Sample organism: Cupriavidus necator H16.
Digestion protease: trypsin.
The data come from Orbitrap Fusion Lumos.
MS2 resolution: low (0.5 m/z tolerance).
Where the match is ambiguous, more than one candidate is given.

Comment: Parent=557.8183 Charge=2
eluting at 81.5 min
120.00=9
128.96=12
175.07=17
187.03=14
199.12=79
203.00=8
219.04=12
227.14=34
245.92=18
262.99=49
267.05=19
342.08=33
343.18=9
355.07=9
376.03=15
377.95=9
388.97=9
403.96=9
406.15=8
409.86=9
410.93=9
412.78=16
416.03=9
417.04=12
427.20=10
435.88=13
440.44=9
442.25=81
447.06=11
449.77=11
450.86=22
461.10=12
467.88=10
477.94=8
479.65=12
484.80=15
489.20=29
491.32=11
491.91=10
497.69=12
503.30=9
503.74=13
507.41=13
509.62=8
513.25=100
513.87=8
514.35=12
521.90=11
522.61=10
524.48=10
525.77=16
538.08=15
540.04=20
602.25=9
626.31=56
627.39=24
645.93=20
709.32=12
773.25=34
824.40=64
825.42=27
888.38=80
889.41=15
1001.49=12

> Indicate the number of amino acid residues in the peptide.
10 residues long.

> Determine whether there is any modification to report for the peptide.
Yes, list oxidation on M4.

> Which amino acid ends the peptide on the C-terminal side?
R, arginine.

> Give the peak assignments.
175.07	y1 +R
442.25	y4 +PIG
513.25	y5 +A
626.31	y6 +I
773.25	y7 +M[+15.9949]
888.38	y8 +D
1001.49	y9 +I
227.14	b2 +II
342.08	b3 +D
489.20	b4 +M[+15.9949]
602.25	b5 +I
199.12	a2
461.10	a4
627.39	y6 13C
889.41	y8 13C

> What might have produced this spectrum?
IIDM[+15.9949]IAPIGR
Conf.: confident

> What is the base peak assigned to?
m/z 513.25 is assigned as y5, that is, the last 5 residues (APIGR), charge 1+.

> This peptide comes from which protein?
Transcription termination factor Rho (rho, A0AAE5ZEC5), residues 161 to 170.